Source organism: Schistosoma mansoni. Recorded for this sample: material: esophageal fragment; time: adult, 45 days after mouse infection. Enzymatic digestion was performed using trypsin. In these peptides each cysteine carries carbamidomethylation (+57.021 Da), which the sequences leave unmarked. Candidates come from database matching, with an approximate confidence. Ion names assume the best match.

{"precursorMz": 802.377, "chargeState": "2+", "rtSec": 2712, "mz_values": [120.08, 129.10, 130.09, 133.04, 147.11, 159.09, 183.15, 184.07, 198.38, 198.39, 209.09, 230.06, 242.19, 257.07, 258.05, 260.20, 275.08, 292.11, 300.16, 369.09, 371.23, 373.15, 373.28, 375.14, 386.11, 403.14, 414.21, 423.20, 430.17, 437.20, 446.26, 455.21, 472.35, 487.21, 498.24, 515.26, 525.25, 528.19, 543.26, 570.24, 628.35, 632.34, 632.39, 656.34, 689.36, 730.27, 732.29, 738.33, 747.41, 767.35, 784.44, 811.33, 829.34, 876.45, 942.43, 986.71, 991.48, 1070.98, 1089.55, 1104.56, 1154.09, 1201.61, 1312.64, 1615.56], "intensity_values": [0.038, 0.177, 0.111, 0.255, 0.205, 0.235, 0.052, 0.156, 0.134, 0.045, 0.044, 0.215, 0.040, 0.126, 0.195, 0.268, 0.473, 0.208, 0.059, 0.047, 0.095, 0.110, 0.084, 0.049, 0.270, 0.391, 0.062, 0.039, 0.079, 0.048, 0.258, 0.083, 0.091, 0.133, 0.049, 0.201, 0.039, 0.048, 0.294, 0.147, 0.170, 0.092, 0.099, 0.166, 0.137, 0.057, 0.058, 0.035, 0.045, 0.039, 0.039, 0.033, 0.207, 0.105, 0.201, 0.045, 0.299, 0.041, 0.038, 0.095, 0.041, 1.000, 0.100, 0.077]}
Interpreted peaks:
  1201.61 y10
  275.08 b2
  403.14 b3
  991.48 y8
  386.11 b3-NH3
  260.20 y2
  133.04 a1
  147.11 y1
  258.05 b2-NH3
  129.10 y1-H2O
  570.24 internal PIDED
  257.07 b2-H2O
  130.09 y1-NH3
  876.45 y7
  1312.64 y11-NH3
  632.39 y5
  1104.56 y9
  472.35 y4
  373.28 y3
  455.21 internal PIDE
  730.27 internal PIDEDC
  375.14 a3
  747.41 y6
  242.19 y2-H2O
Proposed sequence: CNQPIDEDCVLIK 0.99
Modified residues: only the fixed ones; Chemical formula: C66H110N18O24S2; Calculated monoisotopic mass: 1602.7382 Da; Matched intensity: 54%; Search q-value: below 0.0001